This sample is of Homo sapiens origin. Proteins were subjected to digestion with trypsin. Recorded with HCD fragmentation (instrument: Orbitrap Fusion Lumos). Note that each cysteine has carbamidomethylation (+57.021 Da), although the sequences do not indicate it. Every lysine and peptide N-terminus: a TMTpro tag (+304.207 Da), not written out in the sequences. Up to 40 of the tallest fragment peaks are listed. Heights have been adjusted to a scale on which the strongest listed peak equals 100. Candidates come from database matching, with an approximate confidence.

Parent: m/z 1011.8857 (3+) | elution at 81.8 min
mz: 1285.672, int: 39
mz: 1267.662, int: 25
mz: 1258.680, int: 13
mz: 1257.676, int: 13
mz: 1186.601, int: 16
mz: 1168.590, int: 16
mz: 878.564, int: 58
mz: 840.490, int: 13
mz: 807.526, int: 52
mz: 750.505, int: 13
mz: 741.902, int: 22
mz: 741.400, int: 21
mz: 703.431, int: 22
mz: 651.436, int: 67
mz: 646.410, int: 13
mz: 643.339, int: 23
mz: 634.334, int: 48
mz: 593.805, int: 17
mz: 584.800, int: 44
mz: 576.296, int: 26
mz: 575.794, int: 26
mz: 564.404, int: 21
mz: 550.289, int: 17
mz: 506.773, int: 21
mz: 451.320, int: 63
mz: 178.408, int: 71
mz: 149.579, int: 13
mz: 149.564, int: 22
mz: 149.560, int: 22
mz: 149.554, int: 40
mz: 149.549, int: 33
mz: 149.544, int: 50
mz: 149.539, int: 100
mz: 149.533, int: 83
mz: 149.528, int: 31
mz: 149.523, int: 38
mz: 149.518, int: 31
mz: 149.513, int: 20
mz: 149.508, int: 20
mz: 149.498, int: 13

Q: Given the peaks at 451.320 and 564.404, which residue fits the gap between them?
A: Difference 113.084, in line with leucine or isoleucine (L/I) (residue mass 113.084).

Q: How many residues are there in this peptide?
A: Peptide length = 24 residues.

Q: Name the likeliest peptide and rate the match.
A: VLGEHGDSSVPVWSGMNVAGVSLK
Confidence: secure, 98%

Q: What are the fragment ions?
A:
- 451.320: y1
- 564.404: y2
- 651.436: y3
- 750.505: y4
- 807.526: y5
- 878.564: y6
- 703.431: b4
- 840.490: b5
- 506.773: b7^2
- 550.289: b8^2
- 1186.601: b9
- 593.805: b9^2
- 1285.672: b10
- 643.339: b10^2
- 741.400: b12^2
- 1168.590: b9-18
- 584.800: b9-18^2
- 1267.662: b10-18
- 634.334: b10-18^2
- 1257.676: a10
- 741.902: b12^2 13C
- 1258.680: a10 13C